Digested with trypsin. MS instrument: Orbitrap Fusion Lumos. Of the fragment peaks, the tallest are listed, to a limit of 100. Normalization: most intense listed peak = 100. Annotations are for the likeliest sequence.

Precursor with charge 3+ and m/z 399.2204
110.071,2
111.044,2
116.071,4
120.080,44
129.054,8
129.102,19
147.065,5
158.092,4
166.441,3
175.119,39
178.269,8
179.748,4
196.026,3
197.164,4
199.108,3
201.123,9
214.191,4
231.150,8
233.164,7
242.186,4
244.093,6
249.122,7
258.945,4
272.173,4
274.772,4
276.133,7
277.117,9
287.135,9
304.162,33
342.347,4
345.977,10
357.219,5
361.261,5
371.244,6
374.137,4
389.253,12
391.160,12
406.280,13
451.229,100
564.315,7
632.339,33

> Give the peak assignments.
- Imm-F, 120.080
- y1-NH3+, 158.092
- y1+, 175.119
- a2+, 214.191
- b2+, 242.186
- int QD, 244.093
- int FE-CO, 249.122
- int FQ, 276.133
- int FE, 277.117
- y2-NH3+, 287.135
- y2+, 304.162
- a3+, 361.261
- b3-H2O+, 371.244
- b3+, 389.253
- int FQD, 391.160
- y3+, 451.229
- y4+, 564.315
- b5+, 632.339

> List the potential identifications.
KLFQDLFER
Probability correct: 0.99
Not ruled out: -

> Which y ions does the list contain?
y1, y2, y3 and y4.

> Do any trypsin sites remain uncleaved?
1, namely after K1.

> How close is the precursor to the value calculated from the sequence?
Calculated m/z: 399.2205; error: -0.3 ppm.